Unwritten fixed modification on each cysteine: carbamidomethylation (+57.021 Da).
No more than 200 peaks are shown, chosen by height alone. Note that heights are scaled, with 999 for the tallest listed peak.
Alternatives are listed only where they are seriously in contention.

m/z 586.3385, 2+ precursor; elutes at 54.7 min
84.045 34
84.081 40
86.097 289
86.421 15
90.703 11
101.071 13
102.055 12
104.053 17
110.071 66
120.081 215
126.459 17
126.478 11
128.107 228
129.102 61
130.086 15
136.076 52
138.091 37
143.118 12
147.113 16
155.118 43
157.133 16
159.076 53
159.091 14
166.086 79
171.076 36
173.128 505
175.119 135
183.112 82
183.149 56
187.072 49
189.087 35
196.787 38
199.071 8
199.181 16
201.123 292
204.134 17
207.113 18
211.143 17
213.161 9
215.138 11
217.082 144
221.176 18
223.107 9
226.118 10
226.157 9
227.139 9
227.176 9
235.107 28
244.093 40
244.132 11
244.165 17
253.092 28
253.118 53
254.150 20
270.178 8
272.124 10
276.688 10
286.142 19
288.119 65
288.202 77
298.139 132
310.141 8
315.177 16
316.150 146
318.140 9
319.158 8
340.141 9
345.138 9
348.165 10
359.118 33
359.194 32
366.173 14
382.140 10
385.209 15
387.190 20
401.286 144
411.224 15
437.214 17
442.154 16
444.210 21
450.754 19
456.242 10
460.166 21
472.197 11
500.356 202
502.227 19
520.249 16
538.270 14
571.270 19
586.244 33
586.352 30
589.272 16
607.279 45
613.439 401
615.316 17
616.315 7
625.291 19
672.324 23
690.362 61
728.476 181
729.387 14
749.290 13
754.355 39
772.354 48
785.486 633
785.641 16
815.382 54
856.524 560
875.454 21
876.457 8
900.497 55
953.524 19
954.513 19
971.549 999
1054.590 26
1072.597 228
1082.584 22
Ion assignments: 175.12 y1, 288.20 y2, 401.29 y3, 500.36 y4, 613.44 y5, 785.49 y7, 856.52 y8, 971.55 y9, 1072.60 y10, 201.12 b2, 316.15 b3, 387.19 b4, 444.21 b5, 672.32 b7, 954.51 y9-NH3, 1054.59 y10-H2O, 183.11 b2-H2O, 298.14 b3-H2O, 173.13 a2, 359.19 a4, 159.08 int(DA-CO), 187.07 int(DA), 189.09 int(TD-CO), 199.07 int(TD-H2O), 199.18 int(IL-CO), 213.16 int(LV), 217.08 int(TD), 227.18 int(IL), 244.09 int(DAG), 286.14 int(GDL), 288.12 int(TDA), 345.14 int(TDAG), 359.12 int(DAGD), 385.21 int(GDLV), 86.10 immonium L/I
Ranked matches:
* VTDAGDLVILR	high
Formula: C51H90N14O17
Calculated mass: 1170.6608 Da
Error: +1.4 ppm
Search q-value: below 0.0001
Observed mass: 1170.662 Da

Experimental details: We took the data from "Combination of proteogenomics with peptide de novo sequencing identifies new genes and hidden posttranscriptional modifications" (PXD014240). The sample analysed here came from Sordaria macrospora. Sample details: strain: R19027 (wild type); genotype: wild type; genome: PRJNA391581; material: mycelium; time: 7 days; medium: BMM liquid medium; method: trypsin digestion, pH 8. The proteins were cleaved with trypsin.